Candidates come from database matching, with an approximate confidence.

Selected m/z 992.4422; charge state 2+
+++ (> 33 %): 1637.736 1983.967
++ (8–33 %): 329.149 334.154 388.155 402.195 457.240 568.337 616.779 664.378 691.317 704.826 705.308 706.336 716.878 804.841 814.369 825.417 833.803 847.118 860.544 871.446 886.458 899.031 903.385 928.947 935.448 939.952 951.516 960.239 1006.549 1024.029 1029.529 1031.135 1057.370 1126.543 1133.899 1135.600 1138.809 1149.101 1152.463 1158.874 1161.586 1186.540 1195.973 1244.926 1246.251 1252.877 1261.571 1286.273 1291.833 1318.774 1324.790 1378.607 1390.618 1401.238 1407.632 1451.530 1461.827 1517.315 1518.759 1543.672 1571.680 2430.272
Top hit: TIC(cam)TYHPNC(cam)LFFTFY
Posterior probability: 55%
Observed mass: 1982.870 Da
Identified fragments: 329.149: y2; 706.336: y5-18; 1390.618: b11-17; 1407.632: b11; 1637.736: b13-18

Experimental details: This sample is of Homo sapiens origin. Proteins were subjected to digestion with trypsin. Instrument for these spectra: timsTOF Pro. These are deconvoluted peaks, so an ion of higher charge, the precursor included, can appear at its 1+ m/z.